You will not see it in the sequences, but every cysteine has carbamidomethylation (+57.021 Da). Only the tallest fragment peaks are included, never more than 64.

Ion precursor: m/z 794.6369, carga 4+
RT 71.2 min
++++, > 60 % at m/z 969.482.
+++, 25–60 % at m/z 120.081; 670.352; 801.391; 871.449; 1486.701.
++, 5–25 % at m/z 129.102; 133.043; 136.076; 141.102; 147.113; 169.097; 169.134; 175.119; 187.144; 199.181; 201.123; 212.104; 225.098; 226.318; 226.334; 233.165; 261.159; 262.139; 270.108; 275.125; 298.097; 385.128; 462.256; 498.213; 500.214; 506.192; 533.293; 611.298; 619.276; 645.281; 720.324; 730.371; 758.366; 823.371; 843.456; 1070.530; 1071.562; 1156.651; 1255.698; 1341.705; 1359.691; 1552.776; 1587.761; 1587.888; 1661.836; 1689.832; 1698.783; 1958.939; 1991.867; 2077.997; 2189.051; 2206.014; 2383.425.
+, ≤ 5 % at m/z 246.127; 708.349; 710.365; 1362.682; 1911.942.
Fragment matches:
120.081  imm(F)
129.102  y1-H2O
133.043  imm(C(cam))
141.102  internal PA-CO
147.113  y1
169.097  internal PA
201.123  internal LS
225.098  internal SH
233.165  a2
261.159  b2
262.139  y2
270.108  internal PGD
275.125  internal HH
298.097  internal HC
385.128  internal SHC
462.256  y4
498.213  internal LSHC
506.192  internal ACHH
533.293  y5
645.281  b5
670.352  y6
730.371  a6
758.366  b6
801.391  y7
843.456  a7
871.449  b7
969.482  y9
1070.530  y10
1071.562  b9
1255.698  b11
1486.701  y14
1552.776  b13
1661.836  a14
1689.832  b14
1958.939  b17
1991.867  y18
2189.051  b19-H2O
2206.014  y20
Best match: FLSHCLLVTLACHHPGDFTPAMHASLDK - 0.99
Calculated mass: 3174.5202 Da
Precursor error: -0.5 ppm
Intensity explained: 74%
Cleavages seen: 19 of 27
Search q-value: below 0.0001
Observed mass: 3174.518 Da

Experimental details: The sample comes from Rattus norvegicus. Sample conditions: strain: Brown Norway; material: visual cortex. Protease: trypsin. MS instrument: Orbitrap Exploris 480.